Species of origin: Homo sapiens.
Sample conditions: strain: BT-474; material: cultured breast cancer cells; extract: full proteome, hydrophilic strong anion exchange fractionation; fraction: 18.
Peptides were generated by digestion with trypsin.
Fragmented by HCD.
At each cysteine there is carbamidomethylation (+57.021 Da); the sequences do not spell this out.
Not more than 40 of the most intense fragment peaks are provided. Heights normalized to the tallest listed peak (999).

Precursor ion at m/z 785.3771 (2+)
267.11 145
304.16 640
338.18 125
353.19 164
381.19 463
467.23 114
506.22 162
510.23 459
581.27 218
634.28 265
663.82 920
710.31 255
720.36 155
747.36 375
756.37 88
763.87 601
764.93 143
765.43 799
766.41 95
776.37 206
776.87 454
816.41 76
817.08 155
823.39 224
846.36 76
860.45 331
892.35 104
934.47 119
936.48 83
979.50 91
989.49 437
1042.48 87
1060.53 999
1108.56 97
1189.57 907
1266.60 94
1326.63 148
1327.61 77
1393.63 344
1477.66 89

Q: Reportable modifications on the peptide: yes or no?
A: Yep: carbamylation on the N-terminus.

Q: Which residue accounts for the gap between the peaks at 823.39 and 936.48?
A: Peak-to-peak difference 113.09; matches leucine or isoleucine (L/I), residue mass 113.08.

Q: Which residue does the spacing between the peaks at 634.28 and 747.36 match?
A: The peaks are 113.08 apart, matching leucine or isoleucine (L/I) with residue mass 113.08.

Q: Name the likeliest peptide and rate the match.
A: (+43.01)-SLHEAELLQSDER
Confidence: 0.99

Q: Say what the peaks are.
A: 1060.53 (y9), 663.82 (y11++), 1189.57 (y10), 304.16 (y2), 381.19 (b3), 510.23 (b4), 776.87 (prec-NH3++), 989.49 (y8), 747.36 (y6), 860.45 (y7), 634.28 (y5), 710.31 (b6), 823.39 (b7), 581.27 (b5), 776.37 (prec-H2O++), 353.19 (a3), 506.22 (y4), 720.36 (y12++), 1326.63 (y11), 267.11 (int. HE), 1266.60 (b11), 936.48 (b8)

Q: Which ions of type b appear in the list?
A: b3, b4, b5, b6, b7, b8 and b11.